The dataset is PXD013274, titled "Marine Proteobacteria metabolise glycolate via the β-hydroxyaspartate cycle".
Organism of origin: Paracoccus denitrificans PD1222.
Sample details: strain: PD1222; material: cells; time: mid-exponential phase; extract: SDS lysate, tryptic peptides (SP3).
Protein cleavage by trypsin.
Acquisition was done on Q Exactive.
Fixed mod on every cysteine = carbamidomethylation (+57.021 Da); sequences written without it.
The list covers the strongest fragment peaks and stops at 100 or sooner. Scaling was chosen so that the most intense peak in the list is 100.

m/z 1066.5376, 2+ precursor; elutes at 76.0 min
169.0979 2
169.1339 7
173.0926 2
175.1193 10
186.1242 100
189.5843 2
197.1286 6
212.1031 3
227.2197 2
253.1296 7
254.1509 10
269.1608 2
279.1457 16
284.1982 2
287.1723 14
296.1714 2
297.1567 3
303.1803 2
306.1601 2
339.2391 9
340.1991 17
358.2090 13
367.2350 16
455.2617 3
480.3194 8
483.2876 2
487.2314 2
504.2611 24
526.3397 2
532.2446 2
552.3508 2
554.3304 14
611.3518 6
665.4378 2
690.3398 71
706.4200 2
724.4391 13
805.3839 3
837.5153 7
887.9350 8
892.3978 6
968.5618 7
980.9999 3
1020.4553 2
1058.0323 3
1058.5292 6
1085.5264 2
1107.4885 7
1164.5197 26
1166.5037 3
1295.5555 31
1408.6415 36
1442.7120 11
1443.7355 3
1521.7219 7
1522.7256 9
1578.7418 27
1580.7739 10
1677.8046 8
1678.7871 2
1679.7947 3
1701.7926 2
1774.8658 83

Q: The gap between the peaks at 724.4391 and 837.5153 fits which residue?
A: A difference of 113.0762 is observed; it matches leucine or isoleucine (L/I), residue mass 113.0841.

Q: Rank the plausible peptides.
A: {"ATGKPVGIIMGSQSDWPTMR": "very strong"}

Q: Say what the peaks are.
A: y1 (175.1193), y2 (306.1601), y4 (504.2611), y5 (690.3398), y7 (892.3978), y8 (1020.4553), y9 (1107.4885), y10 (1164.5197), y11 (1295.5555), y12 (1408.6415), y13 (1521.7219), y14 (1578.7418), y15 (1677.8046), y16 (1774.8658), y16^2+ (887.9350), b2 (173.0926), b4 (358.2090), b5 (455.2617), b6 (554.3304), b7 (611.3518), b8 (724.4391), b9 (837.5153), b10 (968.5618), y4-NH3 (487.2314), b3-H2O (212.1031), b4-H2O (340.1991), b8-H2O (706.4200), precursor-NH3^2+ (1058.0323), PV-CO internal (169.1339), GK internal (186.1242), PV internal (197.1286), PVG internal (254.1509), TGK-H2O internal (269.1608), GII internal (284.1982), TGK internal (287.1723), PVGI internal (367.2350), PVGII internal (480.3194), precursor-NH3^2+ iso1 (1058.5292), y13 iso1 (1522.7256)

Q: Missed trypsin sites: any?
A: No site was missed.

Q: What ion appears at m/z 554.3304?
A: The signal at m/z 554.3304 is annotated b6: the first 6 residues (ATGKPV), charge 1+.